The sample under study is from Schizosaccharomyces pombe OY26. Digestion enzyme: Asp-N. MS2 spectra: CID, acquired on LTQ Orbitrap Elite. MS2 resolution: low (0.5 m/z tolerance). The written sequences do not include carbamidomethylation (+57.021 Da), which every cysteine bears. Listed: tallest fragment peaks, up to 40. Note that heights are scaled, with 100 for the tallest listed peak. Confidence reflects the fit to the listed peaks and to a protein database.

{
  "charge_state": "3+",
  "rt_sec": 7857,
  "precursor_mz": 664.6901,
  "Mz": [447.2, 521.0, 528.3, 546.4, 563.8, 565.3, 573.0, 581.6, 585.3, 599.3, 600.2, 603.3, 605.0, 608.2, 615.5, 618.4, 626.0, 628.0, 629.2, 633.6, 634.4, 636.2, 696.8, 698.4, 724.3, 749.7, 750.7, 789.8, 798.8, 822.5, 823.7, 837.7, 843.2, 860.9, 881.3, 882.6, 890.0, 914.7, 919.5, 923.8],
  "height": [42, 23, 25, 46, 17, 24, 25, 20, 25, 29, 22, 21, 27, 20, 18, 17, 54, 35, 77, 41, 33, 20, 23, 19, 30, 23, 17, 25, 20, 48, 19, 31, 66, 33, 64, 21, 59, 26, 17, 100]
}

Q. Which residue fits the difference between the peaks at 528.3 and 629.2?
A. The peaks are 100.9 apart, matching threonine (T) with residue mass 101.0.

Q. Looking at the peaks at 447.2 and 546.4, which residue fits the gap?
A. The two peaks differ by 99.2; this matches valine (V), residue mass 99.1.

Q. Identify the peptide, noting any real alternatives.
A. DVSLLTIEEGIFEVKATAG
Reliability: 0.99

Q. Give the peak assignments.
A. 447.2 [y5], 528.3 [b5], 546.4 [y6], 626.0 [y12++], 629.2 [b6], 789.8 [y15++], 822.5 [y8], 823.7 [y8 isotope], 837.7 [b15++], 890.0 [y17++], 923.8 [b17++]

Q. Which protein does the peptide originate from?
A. Probable heat shock protein ssa1 (ssa1, Q10265), residues 204 to 222; the same sequence is also encoded elsewhere (other genes: 1).

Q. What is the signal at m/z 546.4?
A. The m/z 546.4 peak is y6, meaning the last 6 residues (VKATAG), charge 1+.

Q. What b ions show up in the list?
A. b5, b6, b15 and b17.

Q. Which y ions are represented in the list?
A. y5, y6, y8, y12, y15 and y17.